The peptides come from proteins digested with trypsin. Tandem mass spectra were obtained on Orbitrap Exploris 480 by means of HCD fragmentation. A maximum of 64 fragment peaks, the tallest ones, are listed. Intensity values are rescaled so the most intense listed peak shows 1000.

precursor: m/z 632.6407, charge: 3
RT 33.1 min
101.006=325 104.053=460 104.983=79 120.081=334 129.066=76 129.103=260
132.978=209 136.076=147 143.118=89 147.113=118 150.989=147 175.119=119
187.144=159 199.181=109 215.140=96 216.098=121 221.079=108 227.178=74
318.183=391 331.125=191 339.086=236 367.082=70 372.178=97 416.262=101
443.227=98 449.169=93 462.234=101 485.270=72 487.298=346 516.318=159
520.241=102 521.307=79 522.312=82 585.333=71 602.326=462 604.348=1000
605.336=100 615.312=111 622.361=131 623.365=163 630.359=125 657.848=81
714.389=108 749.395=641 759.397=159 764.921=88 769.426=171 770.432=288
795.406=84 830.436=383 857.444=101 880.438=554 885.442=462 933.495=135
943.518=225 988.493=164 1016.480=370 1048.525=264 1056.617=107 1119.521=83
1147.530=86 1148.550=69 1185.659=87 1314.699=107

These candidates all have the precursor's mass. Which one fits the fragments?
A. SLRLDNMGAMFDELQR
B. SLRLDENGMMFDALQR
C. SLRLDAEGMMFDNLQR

Option B: SLRLDENGMMFDALQR.

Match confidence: 0.99
Ions assigned: [(175.119, "y1"), (416.262, "y3"), (487.298, "y4"), (602.326, "y5"), (749.395, "y6"), (880.438, "y7"), (585.333, "b5"), (714.389, "b6"), (885.442, "b8"), (443.227, "b8 2+"), (1016.480, "b9"), (1147.530, "b10"), (857.444, "a8"), (988.493, "a9"), (104.053, "M immonium"), (120.081, "F immonium")]